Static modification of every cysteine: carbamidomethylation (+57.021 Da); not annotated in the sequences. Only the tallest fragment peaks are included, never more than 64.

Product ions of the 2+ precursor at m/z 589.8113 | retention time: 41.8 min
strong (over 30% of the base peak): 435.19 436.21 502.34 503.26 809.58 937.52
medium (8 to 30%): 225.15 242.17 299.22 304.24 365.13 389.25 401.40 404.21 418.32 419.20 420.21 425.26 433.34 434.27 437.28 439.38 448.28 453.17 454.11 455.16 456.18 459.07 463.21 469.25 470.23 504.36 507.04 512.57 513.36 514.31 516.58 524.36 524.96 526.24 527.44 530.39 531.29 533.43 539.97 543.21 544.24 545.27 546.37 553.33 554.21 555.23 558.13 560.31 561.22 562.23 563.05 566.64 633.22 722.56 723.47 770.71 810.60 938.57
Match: IQGASFADTLR
Certainty: 0.99
Chemical formula: C51H83N15O17
Calculated mass: 1177.6091 Da
Error: -0.9 ppm
Share of listed intensity explained: 23%
Backbone bonds with an ion: 6 of 10
Source protein: Mitochondrial carrier protein (TCDM_09355, V5B5N3)
Protein positions: 63-73
Species: Trypanosoma cruzi
Precursor neutral mass: 1177.608 Da
Matched peaks: 937.52 [y9]; 809.58 [y7]; 938.57 [y9 isotope]; 533.43 [y10^2+]; 439.38 [b5-H2O]; 242.17 [b2]; 389.25 [y3]; 722.56 [y6]; 810.60 [y7 isotope]; 299.22 [b3]; 225.15 [b2-NH3]

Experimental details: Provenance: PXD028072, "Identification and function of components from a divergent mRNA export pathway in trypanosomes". The material is from Trypanosoma cruzi Dm28c. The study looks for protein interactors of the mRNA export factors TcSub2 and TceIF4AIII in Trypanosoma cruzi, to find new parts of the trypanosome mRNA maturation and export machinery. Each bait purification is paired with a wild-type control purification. Recorded for this sample: strain: Dm28c; genotype: wild type. Proteolysis: trypsin. Measured on LTQ Orbitrap XL ETD. Fragments were measured at unit resolution, so match them within 0.5 m/z.